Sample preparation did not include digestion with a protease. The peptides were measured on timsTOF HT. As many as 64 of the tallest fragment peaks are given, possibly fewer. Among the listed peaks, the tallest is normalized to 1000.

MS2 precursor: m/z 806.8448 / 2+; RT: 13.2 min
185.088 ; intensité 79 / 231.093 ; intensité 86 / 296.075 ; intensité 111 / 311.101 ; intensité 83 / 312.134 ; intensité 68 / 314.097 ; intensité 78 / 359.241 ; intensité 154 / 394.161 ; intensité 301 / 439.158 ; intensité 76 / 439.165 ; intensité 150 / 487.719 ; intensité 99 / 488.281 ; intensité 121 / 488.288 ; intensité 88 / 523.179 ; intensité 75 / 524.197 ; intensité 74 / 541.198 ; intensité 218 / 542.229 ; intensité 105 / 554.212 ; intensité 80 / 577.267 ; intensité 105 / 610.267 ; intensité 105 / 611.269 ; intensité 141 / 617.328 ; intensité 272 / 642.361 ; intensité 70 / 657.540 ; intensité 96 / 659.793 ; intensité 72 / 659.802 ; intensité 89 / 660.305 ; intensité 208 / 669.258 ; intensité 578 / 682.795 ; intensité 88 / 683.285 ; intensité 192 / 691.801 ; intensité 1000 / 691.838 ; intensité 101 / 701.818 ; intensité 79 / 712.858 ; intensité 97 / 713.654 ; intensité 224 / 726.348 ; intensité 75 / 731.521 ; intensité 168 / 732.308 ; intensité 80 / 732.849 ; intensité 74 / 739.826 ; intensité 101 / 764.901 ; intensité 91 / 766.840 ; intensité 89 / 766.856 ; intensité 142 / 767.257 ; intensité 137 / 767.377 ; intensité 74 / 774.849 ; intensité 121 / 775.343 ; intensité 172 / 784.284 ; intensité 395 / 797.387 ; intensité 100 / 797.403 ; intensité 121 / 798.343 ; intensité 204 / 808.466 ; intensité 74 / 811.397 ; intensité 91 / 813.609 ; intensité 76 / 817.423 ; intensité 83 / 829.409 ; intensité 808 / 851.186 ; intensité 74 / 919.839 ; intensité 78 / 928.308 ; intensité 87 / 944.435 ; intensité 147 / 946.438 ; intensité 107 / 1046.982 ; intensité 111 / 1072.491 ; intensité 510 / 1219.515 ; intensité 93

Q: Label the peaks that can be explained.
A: 359.241 y3; 394.161 b3; 439.165 YM(+15.99)Q internal; 488.281 y4; 541.198 b4; 610.267 y10²⁺; 617.328 y5; 659.802 y11-CH4SO²⁺; 669.258 b5; 682.795 y11-H2O²⁺; 683.285 y11-NH3²⁺; 691.801 y11²⁺; 767.257 b6-NH3; 774.849 prec-CH4SO²⁺; 784.284 b6; 811.397 y7-H2O; 829.409 y7; 944.435 y8; 1072.491 y9

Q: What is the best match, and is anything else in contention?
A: TEYM(+15.99)QDPDEEALR
ID confidence: near certain, 99%
Other possibilities: nothing close